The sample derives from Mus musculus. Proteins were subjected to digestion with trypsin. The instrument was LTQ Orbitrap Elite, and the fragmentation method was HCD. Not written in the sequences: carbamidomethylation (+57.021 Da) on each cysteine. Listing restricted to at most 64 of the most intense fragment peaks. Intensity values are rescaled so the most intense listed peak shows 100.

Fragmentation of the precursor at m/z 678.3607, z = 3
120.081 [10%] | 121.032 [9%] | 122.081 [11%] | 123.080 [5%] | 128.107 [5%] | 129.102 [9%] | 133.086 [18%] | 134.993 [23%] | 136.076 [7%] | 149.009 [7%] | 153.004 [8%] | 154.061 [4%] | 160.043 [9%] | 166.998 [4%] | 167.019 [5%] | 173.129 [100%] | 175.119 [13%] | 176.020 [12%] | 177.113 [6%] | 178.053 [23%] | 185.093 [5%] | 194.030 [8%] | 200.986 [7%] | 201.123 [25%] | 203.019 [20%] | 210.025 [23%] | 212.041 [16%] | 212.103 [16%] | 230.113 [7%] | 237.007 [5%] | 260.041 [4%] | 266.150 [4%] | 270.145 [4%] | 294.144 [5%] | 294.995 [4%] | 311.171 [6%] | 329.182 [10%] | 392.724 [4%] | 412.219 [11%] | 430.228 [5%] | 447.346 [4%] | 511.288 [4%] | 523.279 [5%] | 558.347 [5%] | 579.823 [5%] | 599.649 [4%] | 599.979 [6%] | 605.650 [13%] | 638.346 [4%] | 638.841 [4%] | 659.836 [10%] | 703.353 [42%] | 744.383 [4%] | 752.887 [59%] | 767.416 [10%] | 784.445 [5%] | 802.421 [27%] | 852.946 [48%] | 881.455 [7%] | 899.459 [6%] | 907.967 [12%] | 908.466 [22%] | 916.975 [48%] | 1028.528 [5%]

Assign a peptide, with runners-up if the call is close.
SIQTVVSCLFNPENRLR
Confidence: secure

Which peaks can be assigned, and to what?
120.081 = imm F, 173.129 = a2, 175.119 = y1, 201.123 = b2, 212.103 = internal NP, 230.113 = internal QT, 311.171 = b3-H2O, 329.182 = b3, 392.724 = y6++, 412.219 = b4-H2O, 430.228 = b4, 511.288 = b5-H2O, 523.279 = y8++, 558.347 = y4, 579.823 = y9++, 659.836 = y10++, 703.353 = y11++, 752.887 = y12++, 767.416 = y6-NH3, 784.445 = y6, 802.421 = y13++, 852.946 = y14++, 881.455 = y7-NH3, 907.967 = y15-H2O++, 908.466 = y15-NH3++, 916.975 = y15++, 1028.528 = y8-NH3

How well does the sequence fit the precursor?
The error is +3.9 ppm, given a calculated m/z of 678.3581.

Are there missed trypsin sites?
1 missed, following R15.

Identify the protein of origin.
Deleted in azoospermia-like (Dazl, Q64368), residues 251 to 267.